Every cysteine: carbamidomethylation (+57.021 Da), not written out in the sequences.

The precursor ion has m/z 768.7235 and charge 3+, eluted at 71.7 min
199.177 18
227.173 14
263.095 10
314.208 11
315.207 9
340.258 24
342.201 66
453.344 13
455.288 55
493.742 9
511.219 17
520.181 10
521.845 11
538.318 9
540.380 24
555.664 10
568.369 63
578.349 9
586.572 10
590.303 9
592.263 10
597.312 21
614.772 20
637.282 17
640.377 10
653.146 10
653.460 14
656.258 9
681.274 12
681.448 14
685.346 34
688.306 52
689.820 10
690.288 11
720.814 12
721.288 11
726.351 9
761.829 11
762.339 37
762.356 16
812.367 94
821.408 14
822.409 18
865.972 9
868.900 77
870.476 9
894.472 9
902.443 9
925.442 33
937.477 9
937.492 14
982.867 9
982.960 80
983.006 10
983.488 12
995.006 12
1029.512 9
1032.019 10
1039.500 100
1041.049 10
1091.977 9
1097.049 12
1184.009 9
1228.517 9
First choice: LLLDLITFFDEYHSGHIDR
Posterior probability: 0.99
PTMs: none
Elemental formula: C107H158N26O31
Precursor error: -4.3 ppm
Explained intensity: 60%
Backbone bonds with an ion: 10 of 18
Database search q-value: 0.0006
Explained peaks:
597.312: y5
821.408: y7
1228.517: y10
614.772: y10++
688.306: y11++
761.829: y12++
812.367: y13++
868.900: y14++
925.442: y15++
982.960: y16++
1039.500: y17++
227.173: b2
340.258: b3
455.288: b4
568.369: b5
681.448: b6
199.177: a2
653.460: a6
342.201: int(LLD)
511.219: int(TFFD)

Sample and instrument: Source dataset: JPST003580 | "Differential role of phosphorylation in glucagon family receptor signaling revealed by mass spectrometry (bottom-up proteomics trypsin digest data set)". The sample material stems from Homo sapiens. Sample conditions: strain: FreeStyle 293-F; material: cells; treatment: biotinylated GCGR antagonist; dose: 1 µM; time: 10 min. Proteins were cut into peptides with trypsin.